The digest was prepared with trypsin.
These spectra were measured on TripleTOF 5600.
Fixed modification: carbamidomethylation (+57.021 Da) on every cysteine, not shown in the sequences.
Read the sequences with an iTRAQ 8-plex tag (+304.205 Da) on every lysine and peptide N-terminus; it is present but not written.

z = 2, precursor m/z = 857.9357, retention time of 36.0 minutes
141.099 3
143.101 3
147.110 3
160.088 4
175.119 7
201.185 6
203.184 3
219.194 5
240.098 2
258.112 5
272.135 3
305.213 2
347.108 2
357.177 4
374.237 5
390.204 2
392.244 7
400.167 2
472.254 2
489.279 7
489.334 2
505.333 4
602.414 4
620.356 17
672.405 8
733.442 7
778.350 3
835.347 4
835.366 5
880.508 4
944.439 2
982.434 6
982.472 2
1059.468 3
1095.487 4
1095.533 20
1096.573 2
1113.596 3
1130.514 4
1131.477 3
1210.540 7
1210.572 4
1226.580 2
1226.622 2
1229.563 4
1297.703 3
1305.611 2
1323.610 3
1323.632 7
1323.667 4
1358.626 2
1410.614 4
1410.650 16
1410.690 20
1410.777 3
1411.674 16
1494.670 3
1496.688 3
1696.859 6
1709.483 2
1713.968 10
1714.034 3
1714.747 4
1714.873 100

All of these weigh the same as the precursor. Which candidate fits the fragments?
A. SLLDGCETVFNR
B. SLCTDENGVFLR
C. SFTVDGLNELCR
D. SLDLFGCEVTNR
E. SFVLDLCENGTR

Answer D: SLDLFGCEVTNR.

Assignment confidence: 99%
What each peak is: y1 at 175.119 | y2-NH3 at 272.135 | cleaved tag at 305.213 | y3 at 390.204 | b1 at 392.244 | y4-NH3 at 472.254 | y4 at 489.279 | b2 at 505.333 | b3 at 620.356 | b4 at 733.442 | y6 at 778.350 | y7 at 835.366 | b5 at 880.508 | y8 at 982.434 | y9 at 1095.533 | y10 at 1210.540 | b8 at 1226.622 | y11-H2O at 1305.611 | y11 at 1323.632 | parent at 1714.873